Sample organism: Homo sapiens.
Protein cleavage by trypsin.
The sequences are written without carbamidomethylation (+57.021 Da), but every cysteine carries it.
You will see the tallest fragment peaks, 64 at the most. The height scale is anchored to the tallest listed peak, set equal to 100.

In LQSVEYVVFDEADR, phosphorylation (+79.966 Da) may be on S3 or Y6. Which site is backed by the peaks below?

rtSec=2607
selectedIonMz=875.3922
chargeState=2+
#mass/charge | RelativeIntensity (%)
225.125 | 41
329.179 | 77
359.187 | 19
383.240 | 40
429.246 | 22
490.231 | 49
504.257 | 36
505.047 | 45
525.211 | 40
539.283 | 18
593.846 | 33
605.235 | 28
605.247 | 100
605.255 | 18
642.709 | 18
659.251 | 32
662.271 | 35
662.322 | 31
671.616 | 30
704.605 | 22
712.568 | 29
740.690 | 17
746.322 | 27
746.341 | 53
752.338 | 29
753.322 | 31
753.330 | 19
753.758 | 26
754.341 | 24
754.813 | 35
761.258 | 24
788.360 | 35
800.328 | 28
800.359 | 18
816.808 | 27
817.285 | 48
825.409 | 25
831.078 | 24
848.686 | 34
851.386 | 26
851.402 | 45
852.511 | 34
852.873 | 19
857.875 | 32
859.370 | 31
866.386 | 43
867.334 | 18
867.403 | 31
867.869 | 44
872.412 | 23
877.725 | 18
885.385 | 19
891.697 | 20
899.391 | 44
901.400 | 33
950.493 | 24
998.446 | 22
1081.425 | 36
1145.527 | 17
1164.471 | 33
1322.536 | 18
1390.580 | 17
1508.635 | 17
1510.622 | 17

Judged by b3 at 329.179 and y10 at 1322.536, the fit is to Y6 and not to S3. LQSVEY[+79.9663]VVFDEADR, with Y6 as the site.

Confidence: near certain
Peaks accounted for: 490.231 is y4, 605.255 is y5, 851.386 is y7, 1322.536 is y10, 1508.635 is y12, 754.813 is y12(2+), 329.179 is b3, 800.328 is b6, 899.391 is b7, 998.446 is b8, 1145.527 is b9, 225.125 is b2-NH3, 539.283 is b5-H2O, 866.386 is precursor-H2O(2+)